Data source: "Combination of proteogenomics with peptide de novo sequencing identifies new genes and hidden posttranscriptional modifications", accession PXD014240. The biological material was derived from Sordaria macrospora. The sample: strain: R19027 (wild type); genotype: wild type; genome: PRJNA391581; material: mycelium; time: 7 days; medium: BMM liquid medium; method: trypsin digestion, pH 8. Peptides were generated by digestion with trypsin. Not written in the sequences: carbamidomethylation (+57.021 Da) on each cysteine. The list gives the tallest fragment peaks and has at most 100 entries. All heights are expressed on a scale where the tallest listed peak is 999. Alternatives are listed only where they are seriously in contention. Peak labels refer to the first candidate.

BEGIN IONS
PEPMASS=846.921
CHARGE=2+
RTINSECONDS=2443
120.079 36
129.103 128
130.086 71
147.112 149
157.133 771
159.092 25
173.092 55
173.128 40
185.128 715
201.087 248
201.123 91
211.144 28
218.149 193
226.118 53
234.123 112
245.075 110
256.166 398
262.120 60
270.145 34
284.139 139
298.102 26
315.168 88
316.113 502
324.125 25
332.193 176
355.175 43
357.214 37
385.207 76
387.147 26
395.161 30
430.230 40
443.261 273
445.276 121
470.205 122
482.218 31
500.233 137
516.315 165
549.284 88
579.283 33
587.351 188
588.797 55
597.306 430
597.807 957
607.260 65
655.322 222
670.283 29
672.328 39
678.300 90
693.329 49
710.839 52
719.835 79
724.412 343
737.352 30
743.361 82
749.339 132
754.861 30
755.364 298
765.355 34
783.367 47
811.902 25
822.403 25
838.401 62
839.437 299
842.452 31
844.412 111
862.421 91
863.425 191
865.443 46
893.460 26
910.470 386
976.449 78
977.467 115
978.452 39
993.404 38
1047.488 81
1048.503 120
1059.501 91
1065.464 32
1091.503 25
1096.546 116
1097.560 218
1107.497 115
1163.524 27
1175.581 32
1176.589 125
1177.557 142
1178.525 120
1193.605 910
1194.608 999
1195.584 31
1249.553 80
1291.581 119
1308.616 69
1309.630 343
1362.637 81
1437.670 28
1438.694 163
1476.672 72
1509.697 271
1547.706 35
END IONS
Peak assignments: 147.112 [y1], 218.149 [y2], 332.193 [y3], 445.276 [y4], 516.315 [y5], 587.351 [y6], 724.412 [y7], 839.437 [y8], 910.470 [y9], 1096.546 [y10], 1193.605 [y11], 597.306 [y11^2], 1308.616 [y12], 1437.670 [y13], 754.861 [y14^2], 185.128 [b2], 256.166 [b3], 385.207 [b4], 500.233 [b5], 783.367 [b7], 129.103 [y1-H2O], 130.086 [y1-NH3], 201.123 [y2-NH3], 315.168 [y3-NH3], 822.403 [y8-NH3], 1175.581 [y11-H2O], 1176.589 [y11-NH3], 588.797 [y11-NH3^2], 482.218 [b5-H2O], 579.283 [b6-H2O], 765.355 [b7-H2O], 672.328 [b13-H2O^2], 157.133 [a2], 357.214 [a4], 838.401 [precursor-NH3^2], 173.092 [AE-CO internal], 201.087 [AE internal], 245.075 [ED internal], 284.139 [PW internal], 298.102 [AED-H2O internal], 316.113 [AED internal], 355.175 [PWA internal], 470.205 [DPWA internal], 607.260 [PWADH internal], 678.300 [PWADHA internal], 159.092 [W immonium], 1194.608 [y11 M+1]
Candidates:
1. AIAEDPWADHAALNAK: 0.99
Modified residues: none | Formula: C75H113N21O24 | Theoretical neutral mass: 1691.8267 Da | Protein: FAD/NAD(P)-binding domain-containing protein (SMACR_03918, A0A8S9A0K5) | Taxon: Sordaria macrospora | Observed mass: 1691.827 Da | Residues whose order the peaks leave open: A1-I2